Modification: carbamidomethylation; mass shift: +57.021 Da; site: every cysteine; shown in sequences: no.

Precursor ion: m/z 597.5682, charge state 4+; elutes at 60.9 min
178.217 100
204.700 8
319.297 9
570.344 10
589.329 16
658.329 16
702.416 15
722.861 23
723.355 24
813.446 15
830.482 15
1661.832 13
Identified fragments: y(4) (589.329); y(5) (702.416); y(6) (830.482); b(11)(2+) (658.329); b(12)(2+) (722.861); y(6)-NH3 (813.446)
First choice: ALKDEEKMELQEIQLK(gg)EAK
Certainty: 0.85
Mods: a diglycine remnant of ubiquitin on K16
Monoisotopic mass: 2386.2414 Da
Precursor mass error: +1.0 ppm
Explained intensity: 38%
Cleavages seen: 5 of 18
Source protein: Tropomyosin alpha-3 chain (TPM3, P06753)
Protein positions: 135-153
Protein's organism: Homo sapiens
Neutral mass: 2386.244 Da
Order taken from the database: A1-Q11, K16-K19

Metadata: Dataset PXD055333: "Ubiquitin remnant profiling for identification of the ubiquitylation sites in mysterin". The biological source of the sample is Homo sapiens. The peptides come from proteins digested with trypsin. Tandem mass spectra were obtained on Orbitrap Fusion Lumos by means of HCD fragmentation.